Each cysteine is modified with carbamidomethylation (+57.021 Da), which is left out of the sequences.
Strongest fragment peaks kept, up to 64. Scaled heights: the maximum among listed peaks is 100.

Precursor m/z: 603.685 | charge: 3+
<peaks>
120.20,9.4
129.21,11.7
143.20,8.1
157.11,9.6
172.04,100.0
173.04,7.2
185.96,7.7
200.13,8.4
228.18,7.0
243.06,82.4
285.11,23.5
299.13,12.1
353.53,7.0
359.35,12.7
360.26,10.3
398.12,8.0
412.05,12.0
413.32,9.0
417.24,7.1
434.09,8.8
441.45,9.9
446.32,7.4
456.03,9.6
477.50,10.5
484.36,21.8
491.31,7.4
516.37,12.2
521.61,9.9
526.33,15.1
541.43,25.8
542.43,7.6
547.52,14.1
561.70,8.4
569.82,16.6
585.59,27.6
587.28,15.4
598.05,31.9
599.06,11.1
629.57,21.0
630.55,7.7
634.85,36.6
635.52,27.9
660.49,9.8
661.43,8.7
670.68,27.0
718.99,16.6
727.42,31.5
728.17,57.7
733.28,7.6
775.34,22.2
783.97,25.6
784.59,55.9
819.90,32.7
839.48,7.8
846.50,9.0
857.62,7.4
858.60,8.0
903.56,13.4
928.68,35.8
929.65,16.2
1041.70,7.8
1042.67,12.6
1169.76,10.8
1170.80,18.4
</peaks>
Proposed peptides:
* (+43.01)-GAALNAVQIAEVLVNRK	fairly confident, 85%
* anything else	doubtful, 15%
PTMs: carbamylation on the N-terminus
Theoretical neutral mass: 1808.0268 Da
Matched intensity: 51%
Bonds covered: 12 of 16
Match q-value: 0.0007
Order taken from the database: G1-A2, E11-V12, N15-K17
Assigned peaks:
<peaks>
120.20,9.4 <?>
129.21,11.7 <y(1)-H2O>
143.20,8.1 <?>
157.11,9.6 <?>
172.04,100.0 <b(2)>
173.04,7.2 <?>
185.96,7.7 <?>
200.13,8.4 <?>
228.18,7.0 <?>
243.06,82.4 <b(3)>
285.11,23.5 <?>
299.13,12.1 <?>
353.53,7.0 <?>
359.35,12.7 <?>
360.26,10.3 <?>
398.12,8.0 <?>
412.05,12.0 <?>
413.32,9.0 <?>
417.24,7.1 <y(3)>
434.09,8.8 <?>
441.45,9.9 <b(9)++>
446.32,7.4 <?>
456.03,9.6 <y(8)-H2O++>
477.50,10.5 <?>
484.36,21.8 <?>
491.31,7.4 <?>
516.37,12.2 <y(4)>
521.61,9.9 <y(9)++>
526.33,15.1 <?>
541.43,25.8 <b(11)++ or b(6)>
542.43,7.6 <?>
547.52,14.1 <?>
561.70,8.4 <?>
569.82,16.6 <?>
585.59,27.6 <y(10)++>
587.28,15.4 <?>
598.05,31.9 <p-H2O+++>
599.06,11.1 <?>
629.57,21.0 <y(5)>
630.55,7.7 <y(5) isotope>
634.85,36.6 <y(11)++>
635.52,27.9 <?>
660.49,9.8 <?>
661.43,8.7 <?>
670.68,27.0 <y(12)++>
718.99,16.6 <?>
727.42,31.5 <y(13)++>
728.17,57.7 <?>
733.28,7.6 <?>
775.34,22.2 <?>
783.97,25.6 <y(14)++>
784.59,55.9 <?>
819.90,32.7 <y(15)++>
839.48,7.8 <y(7)-H2O>
846.50,9.0 <?>
857.62,7.4 <y(7)>
858.60,8.0 <?>
903.56,13.4 <?>
928.68,35.8 <y(8)>
929.65,16.2 <y(8) isotope>
1041.70,7.8 <y(9)>
1042.67,12.6 <?>
1169.76,10.8 <y(10)>
1170.80,18.4 <?>
</peaks>

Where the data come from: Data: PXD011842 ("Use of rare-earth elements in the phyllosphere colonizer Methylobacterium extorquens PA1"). The sample was taken from Methylorubrum extorquens PA1. Experimental condition: strain: PA1; material: bacterial cells. Proteolytic enzyme: trypsin. Instrument and fragmentation method: Orbitrap Fusion, HCD. The fragment scans are low resolution (about ±0.5 m/z).